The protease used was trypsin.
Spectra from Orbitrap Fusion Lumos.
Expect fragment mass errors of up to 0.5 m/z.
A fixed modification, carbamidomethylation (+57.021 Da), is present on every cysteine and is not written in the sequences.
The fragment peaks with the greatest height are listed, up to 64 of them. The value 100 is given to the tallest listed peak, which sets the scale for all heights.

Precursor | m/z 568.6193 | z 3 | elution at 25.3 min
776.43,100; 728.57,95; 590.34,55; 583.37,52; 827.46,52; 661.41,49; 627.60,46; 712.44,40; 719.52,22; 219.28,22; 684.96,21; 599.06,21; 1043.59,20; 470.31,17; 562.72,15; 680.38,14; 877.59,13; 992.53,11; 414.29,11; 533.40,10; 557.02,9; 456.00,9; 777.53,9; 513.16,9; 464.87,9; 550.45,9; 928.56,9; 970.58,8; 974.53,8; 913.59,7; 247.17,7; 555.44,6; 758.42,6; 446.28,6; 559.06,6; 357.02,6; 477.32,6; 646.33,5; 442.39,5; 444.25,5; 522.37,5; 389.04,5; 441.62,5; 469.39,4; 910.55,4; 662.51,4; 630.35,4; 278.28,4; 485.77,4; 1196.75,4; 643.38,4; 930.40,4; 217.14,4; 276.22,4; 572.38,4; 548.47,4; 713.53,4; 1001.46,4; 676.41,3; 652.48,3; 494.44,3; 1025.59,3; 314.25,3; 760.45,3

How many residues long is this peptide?
A total of 16 residues.

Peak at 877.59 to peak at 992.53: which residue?
Spacing 114.94 -> aspartate (D), residue mass 115.03.

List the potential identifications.
* IREALEDTDAGSGIEK: 99%

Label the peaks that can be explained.
276.22 -> y2; 414.29 -> b7^2; 446.28 -> y4; 456.00 -> b8-18^2; 464.87 -> b8^2; 470.31 -> b4; 522.37 -> b9^2; 533.40 -> y5; 555.44 -> a5; 562.72 -> precursor-18^3; 572.38 -> y6-18; 583.37 -> b5; 590.34 -> y6; 643.38 -> y7-18; 661.41 -> y7; 662.51 -> y7 isotope; 712.44 -> b6; 713.53 -> b6 isotope; 758.42 -> y8-18; 776.43 -> y8; 777.53 -> y8 isotope; 827.46 -> b7; 877.59 -> y9; 910.55 -> b8-18; 928.56 -> b8; 974.53 -> y10-18; 992.53 -> y10; 1025.59 -> b9-18; 1043.59 -> b9

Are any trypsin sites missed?
No cut occurred after R2, so the count is 1.

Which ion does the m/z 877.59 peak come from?
For m/z 877.59, the assignment is y9: the last 9 residues (TDAGSGIEK), charge 1+.